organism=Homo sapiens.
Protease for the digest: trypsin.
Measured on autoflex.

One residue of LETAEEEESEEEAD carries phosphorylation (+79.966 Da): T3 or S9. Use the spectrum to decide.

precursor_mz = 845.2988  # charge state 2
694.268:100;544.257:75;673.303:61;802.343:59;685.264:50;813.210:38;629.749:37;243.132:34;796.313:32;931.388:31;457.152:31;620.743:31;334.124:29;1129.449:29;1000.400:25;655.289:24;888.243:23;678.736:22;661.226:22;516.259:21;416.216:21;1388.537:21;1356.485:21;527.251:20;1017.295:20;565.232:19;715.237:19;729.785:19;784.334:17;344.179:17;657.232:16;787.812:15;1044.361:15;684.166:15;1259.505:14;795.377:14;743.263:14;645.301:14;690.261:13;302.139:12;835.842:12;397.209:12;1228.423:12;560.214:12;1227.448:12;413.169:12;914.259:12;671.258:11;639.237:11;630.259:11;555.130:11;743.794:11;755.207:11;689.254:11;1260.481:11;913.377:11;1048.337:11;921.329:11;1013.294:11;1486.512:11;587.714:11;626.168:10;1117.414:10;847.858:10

Fits S9, not T3: b(5) at 544.257, b(6) at 673.303 and b(7) at 802.343. Answer: S9 (LETAEEEES(+79.97)EEEAD).

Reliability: near certain
Peak assignments:
| m/z | ion |
|---|---|
| 334.124 | y(3) |
| 888.243 | y(7) |
| 1017.295 | y(8) |
| 243.132 | b(2) |
| 344.179 | b(3) |
| 544.257 | b(5) |
| 673.303 | b(6) |
| 802.343 | b(7) |
| 931.388 | b(8) |
| 1227.448 | b(10) |
| 1356.485 | b(11) |
| 661.226 | y(6)-H3PO4 |
| 397.209 | b(4)-H2O |
| 655.289 | b(6)-H2O |
| 784.334 | b(7)-H2O |
| 913.377 | b(8)-H2O |
| 1000.400 | b(9)-H3PO4 |
| 1129.449 | b(10)-H3PO4 |
| 796.313 | precursor-H3PO4^2+ |
| 555.130 | internal-EEES(+79.97) |